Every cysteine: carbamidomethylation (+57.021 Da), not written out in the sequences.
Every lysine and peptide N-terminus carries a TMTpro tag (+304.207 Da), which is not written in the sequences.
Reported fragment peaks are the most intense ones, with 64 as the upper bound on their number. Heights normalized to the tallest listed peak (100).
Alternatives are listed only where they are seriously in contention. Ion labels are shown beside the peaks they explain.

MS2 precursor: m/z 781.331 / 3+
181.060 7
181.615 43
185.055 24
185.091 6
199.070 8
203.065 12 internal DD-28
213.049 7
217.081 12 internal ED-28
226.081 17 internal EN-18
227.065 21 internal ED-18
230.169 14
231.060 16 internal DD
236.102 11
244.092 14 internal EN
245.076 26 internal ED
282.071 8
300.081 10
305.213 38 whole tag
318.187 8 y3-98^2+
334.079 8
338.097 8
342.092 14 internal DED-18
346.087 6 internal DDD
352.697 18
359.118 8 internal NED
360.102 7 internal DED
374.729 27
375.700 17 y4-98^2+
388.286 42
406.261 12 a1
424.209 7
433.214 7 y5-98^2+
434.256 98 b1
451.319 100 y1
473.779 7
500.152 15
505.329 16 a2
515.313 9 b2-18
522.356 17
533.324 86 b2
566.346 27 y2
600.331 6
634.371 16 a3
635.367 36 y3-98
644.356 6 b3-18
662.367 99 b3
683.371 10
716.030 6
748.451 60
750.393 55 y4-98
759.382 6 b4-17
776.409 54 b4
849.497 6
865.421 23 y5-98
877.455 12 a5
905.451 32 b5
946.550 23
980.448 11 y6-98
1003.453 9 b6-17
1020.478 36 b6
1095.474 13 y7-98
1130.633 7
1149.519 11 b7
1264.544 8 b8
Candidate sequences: {"EVENEDEDDDDS(+79.97)DK": 0.99}
Elemental formula: C78[13C]14H143N18[15N]4O46P | Theoretical neutral mass: 2340.9616 Da | Share of listed intensity explained: 71% | Bonds covered: 10 of 13 | From protein: BRCA2 and CDKN1A-interacting protein (BCCIP, Q9P287) | Protein positions: 31-44 | Taxon: Homo sapiens | Observed mass: 2340.971 Da | Stretches of unproven order: D9-S12

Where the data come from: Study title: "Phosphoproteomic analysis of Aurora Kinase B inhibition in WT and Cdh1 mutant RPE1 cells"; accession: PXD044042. The analysed material came from Homo sapiens. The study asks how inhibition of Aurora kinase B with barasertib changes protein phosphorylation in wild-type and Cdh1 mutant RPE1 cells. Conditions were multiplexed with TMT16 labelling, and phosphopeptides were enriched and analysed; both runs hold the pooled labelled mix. Sample conditions: strain: RPE1; material: cells; tmt mix: wild type and Cdh1 mutant, barasertib and untreated. The protease here was trypsin. For these measurements the instrument was Orbitrap Eclipse and fragmentation was done by HCD.